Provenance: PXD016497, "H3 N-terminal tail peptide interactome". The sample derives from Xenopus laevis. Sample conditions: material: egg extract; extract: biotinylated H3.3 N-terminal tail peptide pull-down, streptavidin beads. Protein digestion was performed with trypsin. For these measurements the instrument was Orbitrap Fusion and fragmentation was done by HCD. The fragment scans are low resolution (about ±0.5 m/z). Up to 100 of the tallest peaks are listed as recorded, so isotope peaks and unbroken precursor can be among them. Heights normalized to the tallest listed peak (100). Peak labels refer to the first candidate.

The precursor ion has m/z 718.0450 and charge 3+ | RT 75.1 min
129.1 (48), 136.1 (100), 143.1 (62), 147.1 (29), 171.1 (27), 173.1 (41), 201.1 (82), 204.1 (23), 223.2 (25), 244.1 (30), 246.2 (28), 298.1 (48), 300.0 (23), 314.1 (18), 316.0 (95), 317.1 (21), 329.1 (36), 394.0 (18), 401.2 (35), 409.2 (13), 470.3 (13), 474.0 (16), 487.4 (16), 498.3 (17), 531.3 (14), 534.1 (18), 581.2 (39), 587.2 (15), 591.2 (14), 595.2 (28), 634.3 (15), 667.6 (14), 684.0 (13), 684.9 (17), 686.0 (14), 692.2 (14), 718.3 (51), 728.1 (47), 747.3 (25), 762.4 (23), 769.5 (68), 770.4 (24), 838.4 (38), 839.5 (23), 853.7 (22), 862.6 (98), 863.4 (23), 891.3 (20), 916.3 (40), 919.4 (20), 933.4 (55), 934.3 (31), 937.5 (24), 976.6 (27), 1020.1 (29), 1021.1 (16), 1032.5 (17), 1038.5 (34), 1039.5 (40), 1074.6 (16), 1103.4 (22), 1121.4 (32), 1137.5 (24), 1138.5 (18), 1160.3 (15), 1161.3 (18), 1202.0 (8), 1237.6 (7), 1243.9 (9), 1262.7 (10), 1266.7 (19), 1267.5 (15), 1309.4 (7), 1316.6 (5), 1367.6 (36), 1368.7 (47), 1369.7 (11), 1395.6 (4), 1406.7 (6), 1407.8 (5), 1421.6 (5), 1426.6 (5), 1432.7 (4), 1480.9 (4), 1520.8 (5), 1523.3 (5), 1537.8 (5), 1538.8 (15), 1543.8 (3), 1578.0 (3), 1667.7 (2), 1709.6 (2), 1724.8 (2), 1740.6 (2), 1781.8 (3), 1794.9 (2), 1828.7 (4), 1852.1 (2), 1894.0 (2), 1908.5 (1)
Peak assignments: 147.1 [y(1)], 246.2 [y(2)], 409.2 [y(3)], 595.2 [y(4)], 838.4 [y(6)], 937.5 [y(7)], 1038.5 [y(8)], 1137.5 [y(9)], 1266.7 [y(10)], 634.3 [y(10)++], 1367.6 [y(11)], 1480.9 [y(12)], 1537.8 [y(13)], 769.5 [y(13)++], 862.6 [y(15)++], 976.6 [y(17)++], 1020.1 [y(18)++], 201.1 [b(2)], 316.0 [b(3)], 692.2 [y(5)-H2O], 1520.8 [y(13)-NH3], 173.1 [a(2)], 401.2 [a(4)], 298.1 [y(4)++ or b(3)-H2O], 919.4 [y(16)++ or y(7)-H2O], 136.1 [immonium Y], 839.5 [y(6) isotope], 1138.5 [y(9) isotope], 1267.5 [y(10) isotope]
First choice: LSDIGEGITEVTVKDWYVK (confidence 0.99)
Modified residues: none | Monoisotopic mass: 2151.1100 Da | Cleavages seen: 16 of 18 | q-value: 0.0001 | Measured neutral mass: 2151.113 Da | Order taken from the database: G5-E6, K14-D15